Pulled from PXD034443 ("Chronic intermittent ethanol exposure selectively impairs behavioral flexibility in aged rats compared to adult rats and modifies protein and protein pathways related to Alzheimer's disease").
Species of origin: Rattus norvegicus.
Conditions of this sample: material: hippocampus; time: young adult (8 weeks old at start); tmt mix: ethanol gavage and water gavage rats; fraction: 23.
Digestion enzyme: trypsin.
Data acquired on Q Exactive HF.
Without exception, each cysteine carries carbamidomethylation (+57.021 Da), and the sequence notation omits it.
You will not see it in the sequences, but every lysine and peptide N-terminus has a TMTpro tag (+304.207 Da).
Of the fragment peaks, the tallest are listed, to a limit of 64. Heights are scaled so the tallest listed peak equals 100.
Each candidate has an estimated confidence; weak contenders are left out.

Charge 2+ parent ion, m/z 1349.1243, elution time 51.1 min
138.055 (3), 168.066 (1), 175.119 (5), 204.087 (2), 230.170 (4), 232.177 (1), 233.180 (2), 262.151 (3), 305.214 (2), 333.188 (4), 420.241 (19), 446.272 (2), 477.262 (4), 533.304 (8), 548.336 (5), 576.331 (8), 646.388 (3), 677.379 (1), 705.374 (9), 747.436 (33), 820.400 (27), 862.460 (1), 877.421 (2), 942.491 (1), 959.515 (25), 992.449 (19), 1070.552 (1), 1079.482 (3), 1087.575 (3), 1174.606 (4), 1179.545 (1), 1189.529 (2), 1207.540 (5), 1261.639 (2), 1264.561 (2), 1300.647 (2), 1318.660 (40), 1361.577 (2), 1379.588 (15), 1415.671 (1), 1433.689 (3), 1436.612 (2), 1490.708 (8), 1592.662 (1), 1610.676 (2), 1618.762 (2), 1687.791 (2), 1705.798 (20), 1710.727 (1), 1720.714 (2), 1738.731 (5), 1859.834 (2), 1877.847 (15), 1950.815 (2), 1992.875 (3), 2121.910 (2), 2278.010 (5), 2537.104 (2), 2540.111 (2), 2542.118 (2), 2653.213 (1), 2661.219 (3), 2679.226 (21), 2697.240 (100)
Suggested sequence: DGVEDGDSQGDGSSQPDTISIASR
Estimated confidence: secure
Could also be: n/a
Modified residues: only the fixed ones | Calculated monoisotopic mass: 2696.2334 Da | Error: +0.2 ppm | Share of listed intensity explained: 91% | Backbone bonds with an ion: 23 of 23 | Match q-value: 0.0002 | Source protein: Kalirin (Kalrn, P97924) | Position in protein: 1583-1606 | Observed mass: 2696.234 Da | Order not shown by the fragments: none
Fragment annotation:
138.055 3 n/a
168.066 1 n/a
175.119 5 y1
204.087 2 n/a
230.170 4 n/a
232.177 1 n/a
233.180 2 n/a
262.151 3 y2
305.214 2 whole tag
333.188 4 y3
420.241 19 b1
446.272 2 y4
477.262 4 b2
533.304 8 y5
548.336 5 a3
576.331 8 b3
646.388 3 y6
677.379 1 a4
705.374 9 b4
747.436 33 y7
820.400 27 b5
862.460 1 y8
877.421 2 b6
942.491 1 y9-NH3
959.515 25 y9
992.449 19 b7
1070.552 1 y10-NH3
1079.482 3 b8
1087.575 3 y10
1174.606 4 y11
1179.545 1 a9
1189.529 2 b9-H2O
1207.540 5 b9
1261.639 2 y12
1264.561 2 b10
1300.647 2 y13-H2O
1318.660 40 y13
1361.577 2 b11-H2O
1379.588 15 b11
1415.671 1 y14-H2O
1433.689 3 y14
1436.612 2 b12
1490.708 8 y15
1592.662 1 b14-H2O
1610.676 2 b14
1618.762 2 y16
1687.791 2 y17-H2O
1705.798 20 y17
1710.727 1 a15
1720.714 2 b15-H2O
1738.731 5 b15
1859.834 2 y19-H2O
1877.847 15 y19
1950.815 2 b17
1992.875 3 y20
2121.910 2 y21
2278.010 5 y23
2537.104 2 n/a
2540.111 2 n/a
2542.118 2 n/a
2653.213 1 n/a
2661.219 3 n/a
2679.226 21 n/a
2697.240 100 precursor